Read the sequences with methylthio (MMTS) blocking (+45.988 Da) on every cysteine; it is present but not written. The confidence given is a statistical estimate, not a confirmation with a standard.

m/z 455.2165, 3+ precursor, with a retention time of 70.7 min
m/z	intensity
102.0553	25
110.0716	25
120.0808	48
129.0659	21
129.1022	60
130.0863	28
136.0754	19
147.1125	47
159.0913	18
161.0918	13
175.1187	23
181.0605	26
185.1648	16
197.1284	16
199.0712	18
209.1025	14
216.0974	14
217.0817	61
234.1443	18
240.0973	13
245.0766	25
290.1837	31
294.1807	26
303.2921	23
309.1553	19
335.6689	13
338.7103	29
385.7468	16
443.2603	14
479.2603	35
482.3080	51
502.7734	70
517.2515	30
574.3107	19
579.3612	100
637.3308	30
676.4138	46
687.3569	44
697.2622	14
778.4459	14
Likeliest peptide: DEDPENKIEFK
Match probability: 0.99
Modifications: none
Calculated monoisotopic mass: 1362.6303 Da
Backbone bonds with an ion: 5 of 10
Protein: Protein Red (Ik, Q9Z1M8)
Position in protein: 199-209
Observed mass: 1362.628 Da
Fragment ions:
y1	147.11
y2	294.18
y6	778.45
y8(2+)	502.77
b2	245.08
y1-H2O	129.10
y1-NH3	130.09
a2	217.08
immonium E	102.06
immonium F	120.08

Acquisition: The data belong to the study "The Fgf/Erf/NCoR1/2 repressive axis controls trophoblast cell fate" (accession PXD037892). Biological source: Mus musculus. The digest was prepared with trypsin. Fragmentation by HCD.